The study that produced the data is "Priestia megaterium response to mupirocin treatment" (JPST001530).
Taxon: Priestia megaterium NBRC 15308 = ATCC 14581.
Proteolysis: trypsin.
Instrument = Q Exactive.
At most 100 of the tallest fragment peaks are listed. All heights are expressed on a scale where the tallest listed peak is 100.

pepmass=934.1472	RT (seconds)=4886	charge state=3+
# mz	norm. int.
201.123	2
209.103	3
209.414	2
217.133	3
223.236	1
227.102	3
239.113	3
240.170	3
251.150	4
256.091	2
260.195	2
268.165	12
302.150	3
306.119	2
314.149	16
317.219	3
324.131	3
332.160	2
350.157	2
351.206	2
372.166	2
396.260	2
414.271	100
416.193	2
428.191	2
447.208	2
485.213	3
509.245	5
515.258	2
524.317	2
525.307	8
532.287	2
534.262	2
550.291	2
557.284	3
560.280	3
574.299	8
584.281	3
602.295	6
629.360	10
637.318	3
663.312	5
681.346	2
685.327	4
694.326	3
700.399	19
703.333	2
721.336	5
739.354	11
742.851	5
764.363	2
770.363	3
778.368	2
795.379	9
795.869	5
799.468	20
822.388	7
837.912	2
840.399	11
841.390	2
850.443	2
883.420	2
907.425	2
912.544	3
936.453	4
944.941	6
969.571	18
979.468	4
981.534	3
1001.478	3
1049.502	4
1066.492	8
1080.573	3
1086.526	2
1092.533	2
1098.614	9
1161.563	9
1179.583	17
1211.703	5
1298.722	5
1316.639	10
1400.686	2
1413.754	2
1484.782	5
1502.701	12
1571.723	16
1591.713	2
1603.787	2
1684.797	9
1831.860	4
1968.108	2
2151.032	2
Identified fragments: y2 +LK = 260.195; y3 +G = 317.219; y4 +P = 414.271; y6 +SQ = 629.360; y7 +A = 700.399; y8 +V = 799.468; y9 +I = 912.544; y10 +G = 969.571; y11 +E = 1098.614; y12 +L = 1211.703; y13 +S = 1298.722; y14 +D = 1413.754; y15 +A = 1484.782; b3 +SPF = 332.160; b7 = 602.295; b8 +H = 739.354; b9 +T = 840.399; b11 +PE = 1066.492; b12 +L = 1179.583; b13 +H = 1316.639; b15 +AD = 1502.701; b16 2+ +S = 795.379; b18 +LE = 1831.860; b19 2+ +G = 944.941; b20 2+ +I = 1001.478; b22 2+ +VA = 1086.526; y4-H2O = 396.260; y5-NH3 = 525.307; b3-H2O = 314.149; b5-H2O = 428.191; b6-H2O = 485.213; b7-H2O = 584.281; b8-H2O = 721.336; b9-H2O = 822.388; b12-H2O = 1161.563; b14-H2O 2+ = 685.327; b15-H2O 2+ = 742.851; b16-H2O = 1571.723; b17-H2O = 1684.797; b18-H2O 2+ = 907.425; a7 = 574.299; internal SL = 201.123; internal HA = 209.103; internal PE = 227.102; internal HT = 239.113; internal LH = 251.150; internal PGL = 268.165; internal PFG = 302.150; internal HAD = 324.131; internal PFGGG = 416.193; internal PFGGGV = 515.258; internal PELHAD = 663.312
Match: SPFGGGVHTPELHADSLEGIVASQPGLK (0.99)
Modifications: none
Formula: C124H194N34O40
Monoisotopic mass: 2799.4192 Da
Intensity explained: 82%
Backbone bonds with an ion: 19 of 27
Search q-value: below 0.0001
Source protein: Pyruvate dehydrogenase E1 component subunit beta (pdhB, A0A0B6ARG6)